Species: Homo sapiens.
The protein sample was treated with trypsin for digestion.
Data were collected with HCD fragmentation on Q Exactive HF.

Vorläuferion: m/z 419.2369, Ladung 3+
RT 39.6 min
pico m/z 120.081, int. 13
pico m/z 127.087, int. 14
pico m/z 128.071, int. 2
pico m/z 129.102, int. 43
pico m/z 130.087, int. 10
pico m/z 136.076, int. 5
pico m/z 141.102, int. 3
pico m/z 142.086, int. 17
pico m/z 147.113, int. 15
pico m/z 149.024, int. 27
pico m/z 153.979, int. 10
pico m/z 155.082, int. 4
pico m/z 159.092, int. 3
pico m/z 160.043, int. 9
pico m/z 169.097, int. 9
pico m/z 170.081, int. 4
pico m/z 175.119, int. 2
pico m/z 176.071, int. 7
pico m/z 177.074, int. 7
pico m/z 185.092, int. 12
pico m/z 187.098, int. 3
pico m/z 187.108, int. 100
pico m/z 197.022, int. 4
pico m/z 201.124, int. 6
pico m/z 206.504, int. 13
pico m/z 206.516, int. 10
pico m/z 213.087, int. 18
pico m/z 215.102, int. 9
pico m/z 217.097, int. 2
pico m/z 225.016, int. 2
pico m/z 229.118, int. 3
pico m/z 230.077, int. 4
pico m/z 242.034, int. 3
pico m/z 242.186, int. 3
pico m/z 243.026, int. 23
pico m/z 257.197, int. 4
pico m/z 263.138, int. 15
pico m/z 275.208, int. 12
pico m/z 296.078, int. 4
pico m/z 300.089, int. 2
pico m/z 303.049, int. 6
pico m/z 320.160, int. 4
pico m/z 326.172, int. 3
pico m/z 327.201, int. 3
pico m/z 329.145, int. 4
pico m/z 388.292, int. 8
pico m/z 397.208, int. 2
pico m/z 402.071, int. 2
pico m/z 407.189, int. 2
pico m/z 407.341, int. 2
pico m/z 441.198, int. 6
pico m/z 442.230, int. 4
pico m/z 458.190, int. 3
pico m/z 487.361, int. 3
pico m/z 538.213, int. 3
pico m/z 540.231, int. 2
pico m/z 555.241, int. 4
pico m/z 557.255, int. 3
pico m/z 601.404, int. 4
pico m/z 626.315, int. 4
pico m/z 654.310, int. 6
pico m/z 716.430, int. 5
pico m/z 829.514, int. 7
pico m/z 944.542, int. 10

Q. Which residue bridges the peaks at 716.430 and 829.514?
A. Delta = 113.084; match: leucine or isoleucine (L/I) (residue mass 113.084).

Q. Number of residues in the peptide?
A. The peptide has 11 residues.

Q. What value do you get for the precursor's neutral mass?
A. Neutral mass: 1254.689 Da; formula: (m/z − 1.00728) × 3.

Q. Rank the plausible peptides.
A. DVPDLDNVIKK
Certainty: 0.99

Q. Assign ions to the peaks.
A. y1 +K (147.113) | y2 +K (275.208) | y3 +I (388.292) | y4 +V (487.361) | y5 +N (601.404) | y6 +D (716.430) | y7 +L (829.514) | y8 +D (944.542) | b2 +DV (215.102) | y1-H2O (129.102) | y1-NH3 (130.087) | y2-H2O (257.197) | a2 (187.108) | int(PDL) (326.172) | int(NVI) (327.201) | int(DNV) (329.145) | int(PDLD) (441.198) | int(LDNV) (442.230) | int(DLDN) (458.190) | int(PDLDN) (555.241) | int(PDLDNV) (654.310)